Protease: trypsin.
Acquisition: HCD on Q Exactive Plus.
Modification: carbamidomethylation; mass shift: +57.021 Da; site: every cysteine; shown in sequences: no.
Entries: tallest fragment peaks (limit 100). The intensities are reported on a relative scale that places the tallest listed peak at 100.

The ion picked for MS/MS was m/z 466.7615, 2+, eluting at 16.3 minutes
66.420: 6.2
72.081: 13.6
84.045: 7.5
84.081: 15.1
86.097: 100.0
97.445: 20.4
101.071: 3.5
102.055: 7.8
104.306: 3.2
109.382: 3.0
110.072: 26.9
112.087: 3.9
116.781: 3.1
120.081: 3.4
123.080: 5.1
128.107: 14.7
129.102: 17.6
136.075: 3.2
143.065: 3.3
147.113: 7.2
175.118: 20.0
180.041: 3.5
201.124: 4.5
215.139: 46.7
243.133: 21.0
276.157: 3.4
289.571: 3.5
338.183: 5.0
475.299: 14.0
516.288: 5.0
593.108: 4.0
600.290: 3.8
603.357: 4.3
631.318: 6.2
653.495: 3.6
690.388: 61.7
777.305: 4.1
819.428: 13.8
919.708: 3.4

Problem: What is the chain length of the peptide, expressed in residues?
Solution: A total of 8 residues.

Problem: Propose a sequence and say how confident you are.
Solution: IESQTAKR (near certain, 99%)

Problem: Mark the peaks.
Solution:
ion	m/z
E-H2O immonium	84.045
K-NH3 immonium	84.081
L/I immonium	86.097
Q immonium	101.071
E immonium	102.055
R-NH3 immonium	112.087
y1	175.118
a2	215.139
b2	243.133
y4	475.299
y5	603.357
y6	690.388
y7	819.428

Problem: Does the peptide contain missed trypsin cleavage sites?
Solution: 1, after K7.

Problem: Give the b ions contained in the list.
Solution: b2.

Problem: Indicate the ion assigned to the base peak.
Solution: The ion at m/z 86.097 is L/I immonium, corresponding to the immonium ion of leucine or isoleucine.